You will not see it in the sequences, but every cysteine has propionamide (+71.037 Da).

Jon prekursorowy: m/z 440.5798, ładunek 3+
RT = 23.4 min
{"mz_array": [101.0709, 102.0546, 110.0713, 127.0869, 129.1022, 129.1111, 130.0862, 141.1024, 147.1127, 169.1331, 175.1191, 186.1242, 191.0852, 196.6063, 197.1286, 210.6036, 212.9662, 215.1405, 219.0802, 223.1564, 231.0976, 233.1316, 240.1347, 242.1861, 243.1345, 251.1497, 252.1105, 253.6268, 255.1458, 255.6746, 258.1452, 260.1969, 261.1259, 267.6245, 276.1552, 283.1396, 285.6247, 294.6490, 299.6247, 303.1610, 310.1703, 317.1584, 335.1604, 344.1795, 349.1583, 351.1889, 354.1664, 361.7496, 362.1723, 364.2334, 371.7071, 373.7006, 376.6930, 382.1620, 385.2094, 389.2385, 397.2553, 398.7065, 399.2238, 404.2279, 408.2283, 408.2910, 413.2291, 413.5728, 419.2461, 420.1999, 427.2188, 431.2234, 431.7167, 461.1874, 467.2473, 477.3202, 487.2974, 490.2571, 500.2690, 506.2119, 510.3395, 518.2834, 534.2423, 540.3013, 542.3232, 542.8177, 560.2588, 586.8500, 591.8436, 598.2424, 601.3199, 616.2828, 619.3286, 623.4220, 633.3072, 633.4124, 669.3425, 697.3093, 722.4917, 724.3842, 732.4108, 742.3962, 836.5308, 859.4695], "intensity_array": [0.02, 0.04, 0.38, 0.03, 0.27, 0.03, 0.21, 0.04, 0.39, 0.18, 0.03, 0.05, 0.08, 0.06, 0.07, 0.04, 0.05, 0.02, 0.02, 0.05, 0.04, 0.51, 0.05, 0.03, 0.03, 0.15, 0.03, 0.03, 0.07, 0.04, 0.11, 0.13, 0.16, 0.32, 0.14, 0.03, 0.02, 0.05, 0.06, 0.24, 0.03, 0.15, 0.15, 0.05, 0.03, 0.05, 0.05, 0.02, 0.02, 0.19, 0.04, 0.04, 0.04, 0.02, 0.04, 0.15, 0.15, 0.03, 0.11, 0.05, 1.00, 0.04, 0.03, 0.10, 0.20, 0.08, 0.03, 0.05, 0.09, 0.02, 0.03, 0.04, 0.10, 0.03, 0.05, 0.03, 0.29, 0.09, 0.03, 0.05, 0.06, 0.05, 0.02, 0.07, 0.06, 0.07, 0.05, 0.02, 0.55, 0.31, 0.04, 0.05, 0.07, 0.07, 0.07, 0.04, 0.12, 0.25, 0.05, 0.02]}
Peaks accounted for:
m/z 147.1127: y1
m/z 260.1969: y2
m/z 397.2553: y3
m/z 510.3395: y4
m/z 255.6746: y4²⁺
m/z 623.4220: y5
m/z 722.4917: y6
m/z 361.7496: y6²⁺
m/z 836.5308: y7
m/z 487.2974: y8²⁺
m/z 586.8500: y10²⁺
m/z 219.0802: b2
m/z 598.2424: b5
m/z 299.6247: b5²⁺
m/z 697.3093: b6
m/z 349.1583: b6²⁺
m/z 129.1022: y1-H2O
m/z 130.0862: y1-NH3
m/z 242.1861: y2-H2O
m/z 542.8177: y9-NH3²⁺
m/z 283.1396: b3-CH4SO
m/z 420.1999: b4-CH4SO
m/z 534.2423: b5-CH4SO
m/z 633.3072: b6-CH4SO
m/z 191.0852: a2
m/z 419.2461: precursor-CH4SO³⁺
m/z 364.2334: LLH internal
m/z 477.3202: LLHL internal
m/z 101.0709: immonium Q
m/z 110.0713: immonium H
Peptide: M(+15.99)AQHNVLLHLK, probability 99%
Mods: oxidation on M1
Chemical formula: C58H98N18O15S
Mass error: -0.3 ppm
Source protein: Endoribonuclease LACTB2 (LACTB2, Q1LZ83)
Residues: 256-266
Protein's organism: Bos taurus
Precursor neutral mass: 1318.718 Da

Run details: Organism of origin: Bos taurus. The digesting enzyme was trypsin. The instrument was Q Exactive HF.